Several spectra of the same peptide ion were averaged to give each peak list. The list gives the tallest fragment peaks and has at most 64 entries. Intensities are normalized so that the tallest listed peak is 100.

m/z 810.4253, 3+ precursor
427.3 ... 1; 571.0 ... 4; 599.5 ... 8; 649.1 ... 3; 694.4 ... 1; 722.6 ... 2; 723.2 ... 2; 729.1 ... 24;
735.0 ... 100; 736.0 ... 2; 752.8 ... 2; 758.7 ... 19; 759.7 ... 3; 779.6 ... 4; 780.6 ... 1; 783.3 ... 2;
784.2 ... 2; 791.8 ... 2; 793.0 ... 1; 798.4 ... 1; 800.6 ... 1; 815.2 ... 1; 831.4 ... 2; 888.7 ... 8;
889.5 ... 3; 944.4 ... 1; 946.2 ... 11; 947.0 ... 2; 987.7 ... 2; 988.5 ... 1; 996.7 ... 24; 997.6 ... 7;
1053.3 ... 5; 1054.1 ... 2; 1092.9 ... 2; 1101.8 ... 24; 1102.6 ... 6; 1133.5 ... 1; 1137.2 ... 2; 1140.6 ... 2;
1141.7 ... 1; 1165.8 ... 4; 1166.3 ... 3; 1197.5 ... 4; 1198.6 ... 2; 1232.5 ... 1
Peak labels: y7 = 831.4 | y10++ +PVI = 571.0 | y11 +G = 1197.5 | y11++ = 599.5 | y12++ +V = 649.1 | y13++ +F = 722.6 | y14++ +N = 779.6 | y16++ +FA = 888.7 | y17++ +D = 946.2 | y18++ +T = 996.7 | y19++ +L = 1053.3 | y20++ +P = 1101.8 | y20+++ = 735.0 | y21+++ +A = 758.7 | y22++ +G = 1165.8 | b8-H2O = 783.3 | y20-H2O+++ or y20-NH3+++ = 729.1 | y11 13C = 1198.6
Match: VGAPLTDFANFVGPVIHQASFNK
Confidence: 99%
Modifications: none
Molecular formula: C113H169N29O31
Intensity explained: 82%
Cleavages seen: 13 of 22
From protein: Probable delta-1-pyrroline-5-carboxylate dehydrogenase (SPBC24C6.04, O74766)
Location: 362-384
Order not fixed by the main ion series: F8-A9, P14-I16, H17-K23

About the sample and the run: Derived from Schizosaccharomyces pombe. Fragmentation | CID. Expect fragment mass errors of up to 0.5 m/z.